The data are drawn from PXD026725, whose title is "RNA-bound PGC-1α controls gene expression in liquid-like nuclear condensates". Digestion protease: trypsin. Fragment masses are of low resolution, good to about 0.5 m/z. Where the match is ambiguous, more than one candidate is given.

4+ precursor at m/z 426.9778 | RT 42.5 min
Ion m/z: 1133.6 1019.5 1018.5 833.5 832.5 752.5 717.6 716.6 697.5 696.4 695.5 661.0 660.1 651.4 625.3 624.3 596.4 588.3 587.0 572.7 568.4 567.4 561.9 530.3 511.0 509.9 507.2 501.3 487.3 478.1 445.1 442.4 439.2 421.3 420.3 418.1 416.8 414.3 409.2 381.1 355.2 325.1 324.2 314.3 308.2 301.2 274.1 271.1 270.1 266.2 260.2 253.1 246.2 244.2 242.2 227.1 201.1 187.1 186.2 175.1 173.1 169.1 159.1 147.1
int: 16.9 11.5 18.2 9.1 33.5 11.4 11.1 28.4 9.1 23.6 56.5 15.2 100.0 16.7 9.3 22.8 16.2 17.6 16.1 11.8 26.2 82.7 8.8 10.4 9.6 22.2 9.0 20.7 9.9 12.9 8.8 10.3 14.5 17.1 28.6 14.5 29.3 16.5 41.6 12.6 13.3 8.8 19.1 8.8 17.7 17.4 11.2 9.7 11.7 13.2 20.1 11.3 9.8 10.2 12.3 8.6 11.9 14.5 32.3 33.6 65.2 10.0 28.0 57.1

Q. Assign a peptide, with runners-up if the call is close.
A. VSSLGKDWHKFC(cam)LK - high, 99%

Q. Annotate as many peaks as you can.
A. y1 = 147.1, b2-H2O = 169.1, y2-H2O = 242.2, a3 = 246.2, y2 = 260.2, b3 = 274.1, y6(2+) = 416.8, y3 = 420.3, y7(2+) = 509.9, y4 = 567.4, y4 M+1 = 568.4, y10(2+) = 660.1, y5 = 695.5, y5 M+1 = 696.4, y11(2+) = 716.6, y6 = 832.5, y6 M+1 = 833.5, y7 = 1018.5, y7 M+1 = 1019.5, y8 = 1133.6

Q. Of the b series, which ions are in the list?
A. b3.